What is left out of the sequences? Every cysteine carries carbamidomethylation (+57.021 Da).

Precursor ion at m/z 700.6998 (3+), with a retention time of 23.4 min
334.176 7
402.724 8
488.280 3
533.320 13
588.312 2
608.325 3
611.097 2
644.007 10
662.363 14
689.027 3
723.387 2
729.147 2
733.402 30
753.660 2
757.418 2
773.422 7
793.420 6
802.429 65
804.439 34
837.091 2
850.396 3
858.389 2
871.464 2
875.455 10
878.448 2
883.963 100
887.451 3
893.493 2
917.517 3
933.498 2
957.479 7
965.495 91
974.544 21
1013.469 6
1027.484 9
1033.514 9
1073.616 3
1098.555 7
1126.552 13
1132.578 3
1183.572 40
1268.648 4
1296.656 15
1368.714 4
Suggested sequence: GLYYGTRESVGLAAEMVKR (0.99)
PTMs: none | Formula: C92H150N26O28S | Precursor mass error: -2.8 ppm | Bonds covered: 10 of 18 | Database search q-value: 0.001 | Source protein: (thale cress) hypothetical protein (At3g29240, A0A384KBC8) | Organism: Arabidopsis thaliana | Residues the ladder does not order: G1-L2, G5-S9, M16-R19
Peak labels: {"334.18": "b_3", "402.72": "y_7++", "533.32": "y_4", "662.36": "y_5", "733.40": "y_6", "793.42": "y_15-H2O++", "802.43": "y_15++", "804.44": "y_7", "875.46": "y_16-NH3++", "883.96": "y_16++", "917.52": "y_8", "965.50": "y_17++", "974.54": "y_9", "1027.48": "b_9", "1073.62": "y_10", "1098.56": "a_10", "1126.55": "b_10", "1183.57": "b_11", "1296.66": "b_12"}

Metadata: Taxonomy: Arabidopsis thaliana. Conditions of this sample: material: rosette leaf, StrepTactin affinity eluate. Proteins were proteolysed with trypsin. Spectra from Q Exactive.